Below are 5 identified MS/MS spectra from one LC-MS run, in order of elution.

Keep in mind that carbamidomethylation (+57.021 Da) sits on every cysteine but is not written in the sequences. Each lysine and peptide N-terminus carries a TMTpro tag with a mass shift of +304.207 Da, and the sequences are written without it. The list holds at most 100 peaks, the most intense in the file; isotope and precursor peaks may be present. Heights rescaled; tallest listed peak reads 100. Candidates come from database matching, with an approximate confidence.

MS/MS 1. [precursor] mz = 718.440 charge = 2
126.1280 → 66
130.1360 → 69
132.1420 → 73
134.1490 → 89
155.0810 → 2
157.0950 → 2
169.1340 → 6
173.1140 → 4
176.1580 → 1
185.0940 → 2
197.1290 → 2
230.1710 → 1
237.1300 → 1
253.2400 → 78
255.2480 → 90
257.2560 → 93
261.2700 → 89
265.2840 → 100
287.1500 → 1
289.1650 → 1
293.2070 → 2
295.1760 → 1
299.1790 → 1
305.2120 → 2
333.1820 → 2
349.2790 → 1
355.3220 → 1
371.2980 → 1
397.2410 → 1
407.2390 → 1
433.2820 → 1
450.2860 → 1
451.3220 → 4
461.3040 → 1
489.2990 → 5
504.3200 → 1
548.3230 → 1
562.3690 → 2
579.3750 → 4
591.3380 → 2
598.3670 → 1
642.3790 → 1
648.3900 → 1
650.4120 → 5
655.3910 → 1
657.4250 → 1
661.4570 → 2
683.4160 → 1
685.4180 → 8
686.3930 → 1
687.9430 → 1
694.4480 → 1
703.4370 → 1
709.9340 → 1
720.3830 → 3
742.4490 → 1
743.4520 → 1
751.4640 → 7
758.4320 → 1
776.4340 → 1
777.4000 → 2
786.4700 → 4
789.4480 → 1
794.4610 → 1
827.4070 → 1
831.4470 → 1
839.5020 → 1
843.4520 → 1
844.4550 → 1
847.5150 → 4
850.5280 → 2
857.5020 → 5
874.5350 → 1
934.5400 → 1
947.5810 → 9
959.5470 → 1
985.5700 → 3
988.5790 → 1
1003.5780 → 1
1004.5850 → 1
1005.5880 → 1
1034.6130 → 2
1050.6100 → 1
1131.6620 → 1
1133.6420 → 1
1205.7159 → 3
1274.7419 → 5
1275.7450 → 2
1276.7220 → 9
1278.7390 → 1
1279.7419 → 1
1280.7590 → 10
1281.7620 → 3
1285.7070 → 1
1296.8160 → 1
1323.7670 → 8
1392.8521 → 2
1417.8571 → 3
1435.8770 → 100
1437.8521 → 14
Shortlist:
* PSPVTAQK [0.90]
Intensity explained: 44%; Specificity: one end was not made by the enzyme
Peaks accounted for: tag reporter at 126.1280, tag reporter at 130.1360, tag reporter at 132.1420, tag reporter at 134.1490, intact tag at 305.2120, y1 at 451.3220, a2 at 461.3040, b2 at 489.2990, y2 at 579.3750, y3 at 650.4120, a4 at 657.4250, b4 at 685.4180, parent-NH3^2 at 709.9340, y4 at 751.4640, b5 at 786.4700, b6-H2O at 839.5020, y5 at 850.5280, b6 at 857.5020, y6 at 947.5810, b7 at 985.5700, y7 at 1034.6130, parent at 1435.8770

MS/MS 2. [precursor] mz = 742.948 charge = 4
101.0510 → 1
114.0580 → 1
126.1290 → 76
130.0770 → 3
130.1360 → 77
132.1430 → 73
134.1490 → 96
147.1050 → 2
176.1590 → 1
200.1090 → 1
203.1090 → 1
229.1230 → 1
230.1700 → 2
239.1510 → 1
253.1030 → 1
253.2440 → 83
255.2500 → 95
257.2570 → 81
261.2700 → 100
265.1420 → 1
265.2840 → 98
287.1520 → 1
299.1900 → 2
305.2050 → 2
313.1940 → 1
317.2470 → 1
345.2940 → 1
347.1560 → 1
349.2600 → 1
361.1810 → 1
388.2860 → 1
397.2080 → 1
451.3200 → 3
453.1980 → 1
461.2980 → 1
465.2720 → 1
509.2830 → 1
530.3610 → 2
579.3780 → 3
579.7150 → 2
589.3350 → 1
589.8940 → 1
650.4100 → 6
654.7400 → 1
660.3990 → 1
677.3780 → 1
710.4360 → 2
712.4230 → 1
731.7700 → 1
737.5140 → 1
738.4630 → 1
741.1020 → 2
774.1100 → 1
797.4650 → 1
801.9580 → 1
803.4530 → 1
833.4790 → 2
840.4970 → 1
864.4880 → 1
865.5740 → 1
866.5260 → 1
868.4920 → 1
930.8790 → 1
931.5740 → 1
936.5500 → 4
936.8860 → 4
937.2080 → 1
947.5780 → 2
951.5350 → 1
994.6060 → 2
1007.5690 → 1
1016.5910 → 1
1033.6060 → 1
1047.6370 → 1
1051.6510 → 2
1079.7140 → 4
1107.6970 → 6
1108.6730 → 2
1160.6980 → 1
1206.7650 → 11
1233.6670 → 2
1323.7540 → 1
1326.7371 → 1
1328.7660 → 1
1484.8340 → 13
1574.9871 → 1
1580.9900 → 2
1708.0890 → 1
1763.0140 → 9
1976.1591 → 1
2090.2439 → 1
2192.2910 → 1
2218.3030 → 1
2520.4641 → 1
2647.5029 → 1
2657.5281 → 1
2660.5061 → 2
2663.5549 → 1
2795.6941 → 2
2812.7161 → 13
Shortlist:
* KEQIVPKPEEEVAQK [0.90]
Intensity explained: 39%; Specificity: one end was not made by the enzyme
Peaks accounted for: tag reporter at 126.1290, tag reporter at 130.1360, tag reporter at 132.1430, tag reporter at 134.1490, y1 at 451.3200, y2 at 579.3780, y3 at 650.4100, b9^3 at 654.7400, b1 at 737.5140, parent-H2O^4 at 738.4630, b13^3 at 797.4650, y9^2 at 833.4790, b3 at 994.6060, y6 at 1007.5690, b4 at 1107.6970, b5 at 1206.7650, y8 at 1233.6670, y10 at 1763.0140

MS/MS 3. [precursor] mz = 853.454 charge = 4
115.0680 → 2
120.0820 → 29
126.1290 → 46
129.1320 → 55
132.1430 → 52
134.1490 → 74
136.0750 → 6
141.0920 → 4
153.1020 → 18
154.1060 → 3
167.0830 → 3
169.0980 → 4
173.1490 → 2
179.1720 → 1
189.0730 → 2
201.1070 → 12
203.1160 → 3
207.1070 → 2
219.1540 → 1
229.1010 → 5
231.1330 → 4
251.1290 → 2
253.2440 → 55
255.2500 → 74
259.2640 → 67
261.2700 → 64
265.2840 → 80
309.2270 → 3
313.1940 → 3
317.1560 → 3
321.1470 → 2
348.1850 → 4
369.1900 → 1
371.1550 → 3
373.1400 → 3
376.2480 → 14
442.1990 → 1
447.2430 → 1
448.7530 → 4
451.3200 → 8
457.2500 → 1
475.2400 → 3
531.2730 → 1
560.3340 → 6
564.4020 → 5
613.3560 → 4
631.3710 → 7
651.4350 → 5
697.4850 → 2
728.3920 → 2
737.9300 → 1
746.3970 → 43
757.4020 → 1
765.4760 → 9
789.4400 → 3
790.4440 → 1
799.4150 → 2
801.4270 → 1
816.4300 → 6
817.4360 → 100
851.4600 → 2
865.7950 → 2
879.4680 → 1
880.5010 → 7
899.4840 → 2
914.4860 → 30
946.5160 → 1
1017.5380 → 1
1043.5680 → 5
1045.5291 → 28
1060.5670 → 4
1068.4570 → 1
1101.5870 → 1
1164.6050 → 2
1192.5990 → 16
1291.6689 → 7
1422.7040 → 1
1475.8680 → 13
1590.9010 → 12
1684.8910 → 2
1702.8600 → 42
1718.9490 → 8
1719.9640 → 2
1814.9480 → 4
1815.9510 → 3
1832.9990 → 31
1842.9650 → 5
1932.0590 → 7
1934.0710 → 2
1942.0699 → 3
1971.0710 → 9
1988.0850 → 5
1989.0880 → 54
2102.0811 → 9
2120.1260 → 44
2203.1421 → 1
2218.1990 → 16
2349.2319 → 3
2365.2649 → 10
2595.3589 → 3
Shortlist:
* APSADAPMFVMGVNQDKYDNSLK [0.99]
Intensity explained: 59%; Specificity: one end was not made by the enzyme
Peaks accounted for: immonium F at 120.0820, tag reporter at 126.1290, tag reporter at 129.1320, tag reporter at 132.1430, tag reporter at 134.1490, immonium Y at 136.0750, internal AP at 169.0980, internal PM-CO at 201.1070, internal PM at 229.1010, internal PSAD at 371.1550, b1 at 376.2480, y1 at 451.3200, internal PMFV at 475.2400, b3 at 560.3340, y2 at 564.4020, b4-H2O at 613.3560, b4 at 631.3710, y3 at 651.4350, b5-H2O at 728.3920, b5 at 746.3970, y4 at 765.4760, a6 at 789.4400, a6 M+1 at 790.4440, b6-H2O at 799.4150, b6 at 817.4360, y9-NH3^2 at 851.4600, y5 at 880.5010, b7 at 914.4860, a8 at 1017.5380, y6 at 1043.5680, b8 at 1045.5291, y13^2 at 1060.5670, y14-NH3^2 at 1101.5870, a9 at 1164.6050, b9 at 1192.5990, b10 at 1291.6689, b11 at 1422.7040, y7 at 1475.8680, y8 at 1590.9010, y9 at 1718.9490, y9 M+1 at 1719.9640, y10 at 1832.9990, y11 at 1932.0590, y12-H2O at 1971.0710, y12 at 1989.0880, y13 at 2120.1260, y15-NH3 at 2349.2319

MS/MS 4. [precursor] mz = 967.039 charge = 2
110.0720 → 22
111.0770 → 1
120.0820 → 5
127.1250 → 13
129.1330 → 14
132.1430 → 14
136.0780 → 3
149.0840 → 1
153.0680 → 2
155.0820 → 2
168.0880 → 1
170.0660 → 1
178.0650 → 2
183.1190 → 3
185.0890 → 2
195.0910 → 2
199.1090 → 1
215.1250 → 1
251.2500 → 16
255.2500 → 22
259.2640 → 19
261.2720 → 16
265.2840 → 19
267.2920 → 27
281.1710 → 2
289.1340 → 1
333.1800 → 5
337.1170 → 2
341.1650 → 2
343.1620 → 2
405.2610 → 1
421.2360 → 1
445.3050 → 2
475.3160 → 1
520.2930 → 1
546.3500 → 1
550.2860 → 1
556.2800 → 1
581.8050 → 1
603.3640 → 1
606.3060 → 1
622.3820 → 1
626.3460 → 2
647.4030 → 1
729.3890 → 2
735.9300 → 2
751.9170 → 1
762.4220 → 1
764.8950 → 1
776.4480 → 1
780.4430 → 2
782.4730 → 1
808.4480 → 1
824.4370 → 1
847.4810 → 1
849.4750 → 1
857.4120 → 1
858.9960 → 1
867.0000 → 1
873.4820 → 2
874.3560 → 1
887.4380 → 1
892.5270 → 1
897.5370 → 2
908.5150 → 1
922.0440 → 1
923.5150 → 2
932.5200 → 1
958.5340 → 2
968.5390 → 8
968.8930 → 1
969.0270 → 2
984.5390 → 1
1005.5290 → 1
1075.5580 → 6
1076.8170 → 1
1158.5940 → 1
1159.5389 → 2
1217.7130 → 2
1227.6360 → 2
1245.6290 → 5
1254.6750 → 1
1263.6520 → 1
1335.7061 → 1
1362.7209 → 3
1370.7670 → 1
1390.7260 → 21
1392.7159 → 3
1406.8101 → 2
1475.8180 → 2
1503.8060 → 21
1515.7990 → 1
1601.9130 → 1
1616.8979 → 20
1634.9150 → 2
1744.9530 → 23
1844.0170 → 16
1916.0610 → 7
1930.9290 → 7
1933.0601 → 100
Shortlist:
* VAFTGSTEVGHLIQVA [0.95]
Intensity explained: 52%; Specificity: one end was not made by the enzyme
Peaks accounted for: immonium H at 110.0720, immonium H M+1 at 111.0770, immonium F at 120.0820, tag reporter at 127.1250, tag reporter at 129.1330, tag reporter at 132.1430, b2 at 475.3160, b3 at 622.3820, b5 at 780.4430, b6-H2O at 849.4750, parent-NH3^2 at 958.5340, a11 at 1362.7209, b11 at 1390.7260, a12 at 1475.8180, b12 at 1503.8060, b13 at 1616.8979, b14 at 1744.9530, b15 at 1844.0170, parent at 1933.0601

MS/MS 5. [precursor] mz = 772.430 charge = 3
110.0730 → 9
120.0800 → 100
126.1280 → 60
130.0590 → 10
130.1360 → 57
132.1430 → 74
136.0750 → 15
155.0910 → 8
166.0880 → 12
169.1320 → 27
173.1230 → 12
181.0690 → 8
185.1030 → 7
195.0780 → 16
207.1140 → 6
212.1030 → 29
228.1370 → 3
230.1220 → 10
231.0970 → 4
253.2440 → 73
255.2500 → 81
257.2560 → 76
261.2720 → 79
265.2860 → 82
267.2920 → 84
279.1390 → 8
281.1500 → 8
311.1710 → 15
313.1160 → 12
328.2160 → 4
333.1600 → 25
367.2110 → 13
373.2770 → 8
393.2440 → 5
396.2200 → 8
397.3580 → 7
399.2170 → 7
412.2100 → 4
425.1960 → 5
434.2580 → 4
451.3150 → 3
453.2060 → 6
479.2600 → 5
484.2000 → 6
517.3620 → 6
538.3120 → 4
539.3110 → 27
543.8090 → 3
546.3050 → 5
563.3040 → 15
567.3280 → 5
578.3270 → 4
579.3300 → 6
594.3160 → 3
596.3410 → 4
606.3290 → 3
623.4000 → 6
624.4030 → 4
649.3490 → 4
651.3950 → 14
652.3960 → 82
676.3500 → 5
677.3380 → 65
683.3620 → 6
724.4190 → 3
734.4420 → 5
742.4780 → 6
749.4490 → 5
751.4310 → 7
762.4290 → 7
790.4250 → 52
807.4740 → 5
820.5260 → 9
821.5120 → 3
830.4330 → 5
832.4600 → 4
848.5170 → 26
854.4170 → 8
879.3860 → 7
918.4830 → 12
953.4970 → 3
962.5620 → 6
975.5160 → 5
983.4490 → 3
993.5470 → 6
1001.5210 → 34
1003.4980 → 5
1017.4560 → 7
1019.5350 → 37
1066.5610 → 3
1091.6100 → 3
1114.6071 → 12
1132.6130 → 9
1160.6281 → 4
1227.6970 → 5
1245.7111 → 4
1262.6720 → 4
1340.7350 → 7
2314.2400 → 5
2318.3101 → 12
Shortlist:
* EENIQTLLINPNIATVQT [0.85]
* none of these [0.15]
Intensity explained: 27%; Specificity: one end was not made by the enzyme
Peaks accounted for: tag reporter at 126.1280, tag reporter at 130.1360, tag reporter at 132.1430, y2-NH3 at 231.0970, b1 at 434.2580, b2 at 563.3040, a3 at 649.3490, b3 at 677.3380, a4 at 762.4290, b4 at 790.4250, b5 at 918.4830, b6-H2O at 1001.5210, b6 at 1019.5350, b7-H2O at 1114.6071, b7 at 1132.6130, b8-H2O at 1227.6970, b8 at 1245.7111

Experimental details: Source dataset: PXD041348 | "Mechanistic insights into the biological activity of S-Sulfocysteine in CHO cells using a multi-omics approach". Organism: Cricetulus griseus. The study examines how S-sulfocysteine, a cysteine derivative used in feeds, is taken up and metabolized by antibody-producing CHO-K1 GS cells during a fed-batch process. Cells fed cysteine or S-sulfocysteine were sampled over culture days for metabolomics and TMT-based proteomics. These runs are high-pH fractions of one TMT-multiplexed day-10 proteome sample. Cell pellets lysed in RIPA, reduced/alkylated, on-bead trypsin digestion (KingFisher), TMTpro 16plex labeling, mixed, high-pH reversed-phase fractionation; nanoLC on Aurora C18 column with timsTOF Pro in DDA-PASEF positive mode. The sample: run type: fraction series; strain: CHO-K1 GS; material: cells; extract: tryptic peptides, high pH reversed-phase fraction; fraction: fraction 3. The protease used was trypsin. Data acquired on timsTOF Pro.